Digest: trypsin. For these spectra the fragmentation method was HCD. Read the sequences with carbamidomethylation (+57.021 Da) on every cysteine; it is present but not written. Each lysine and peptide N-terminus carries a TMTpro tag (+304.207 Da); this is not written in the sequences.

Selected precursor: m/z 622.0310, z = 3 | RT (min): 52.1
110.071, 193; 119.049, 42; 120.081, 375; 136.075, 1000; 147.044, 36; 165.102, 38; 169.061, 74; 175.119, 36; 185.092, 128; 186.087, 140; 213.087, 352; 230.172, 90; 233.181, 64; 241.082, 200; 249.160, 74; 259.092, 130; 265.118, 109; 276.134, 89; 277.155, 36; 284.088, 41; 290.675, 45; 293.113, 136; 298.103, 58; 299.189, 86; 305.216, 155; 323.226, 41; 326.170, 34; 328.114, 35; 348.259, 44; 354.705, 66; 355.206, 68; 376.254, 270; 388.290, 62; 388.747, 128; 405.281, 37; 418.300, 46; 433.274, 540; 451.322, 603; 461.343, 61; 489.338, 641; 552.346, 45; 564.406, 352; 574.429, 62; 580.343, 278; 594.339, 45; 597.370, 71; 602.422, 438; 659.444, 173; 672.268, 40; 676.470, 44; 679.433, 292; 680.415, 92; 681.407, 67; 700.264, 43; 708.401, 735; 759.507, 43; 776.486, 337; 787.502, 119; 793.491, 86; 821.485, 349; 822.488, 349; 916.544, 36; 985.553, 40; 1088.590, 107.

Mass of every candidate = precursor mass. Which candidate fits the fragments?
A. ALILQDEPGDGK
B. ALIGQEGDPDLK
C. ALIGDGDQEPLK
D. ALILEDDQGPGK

B (ALIGQEGDPDLK). b and y ions matched: 4 for A, 12 for B, 6 for C and 4 for D.

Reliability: 0.99
Fragment annotation: 305.216 (cleaved tag) | 326.170 (PDL internal) | 328.114 (DPD internal) | 348.259 (a1) | 376.254 (b1) | 388.747 (y4^2) | 451.322 (y1) | 461.343 (a2) | 489.338 (b2) | 564.406 (y2) | 574.429 (a3) | 602.422 (b3) | 659.444 (b4) | 679.433 (y3) | 759.507 (a5) | 776.486 (y4) | 787.502 (b5) | 916.544 (b6) | 1088.590 (b8)